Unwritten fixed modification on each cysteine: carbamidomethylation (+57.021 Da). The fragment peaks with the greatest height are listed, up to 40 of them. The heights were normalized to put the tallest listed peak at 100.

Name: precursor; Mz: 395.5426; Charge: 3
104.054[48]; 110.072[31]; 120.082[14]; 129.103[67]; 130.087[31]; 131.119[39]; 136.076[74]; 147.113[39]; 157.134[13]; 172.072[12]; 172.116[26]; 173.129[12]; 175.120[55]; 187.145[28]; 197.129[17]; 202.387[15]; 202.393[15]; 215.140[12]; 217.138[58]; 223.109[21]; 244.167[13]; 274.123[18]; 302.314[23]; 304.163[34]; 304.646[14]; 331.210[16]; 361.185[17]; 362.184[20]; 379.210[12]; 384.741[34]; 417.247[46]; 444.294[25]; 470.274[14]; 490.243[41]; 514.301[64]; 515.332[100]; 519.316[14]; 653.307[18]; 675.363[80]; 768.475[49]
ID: ELHQYPLER
Confidence in the match: near certain, 99%
Chemical formula: C53H81N15O16
Monoisotopic mass: 1183.5986 Da
Bond coverage: 4 of 8
Precursor neutral mass: 1183.606 Da
Peak annotations: Imm-H = 110.072, Imm-Y = 136.076, y1 = 175.120, a2 = 215.140, y2 = 304.163, b3-H2O = 362.184, internal LHQ = 379.210, y3 = 417.247, b4-H2O = 490.243, y4 = 514.301, b5-H2O = 653.307

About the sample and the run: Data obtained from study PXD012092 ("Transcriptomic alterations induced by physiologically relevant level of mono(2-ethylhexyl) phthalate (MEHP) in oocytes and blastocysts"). organism=Bos taurus. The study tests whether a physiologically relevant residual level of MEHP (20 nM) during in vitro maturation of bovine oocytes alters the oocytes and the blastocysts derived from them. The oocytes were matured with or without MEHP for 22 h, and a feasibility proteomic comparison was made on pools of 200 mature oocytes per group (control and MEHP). Sample conditions: material: in vitro matured oocytes (pool of 200). Digestion enzyme: trypsin. MS used: Q Exactive.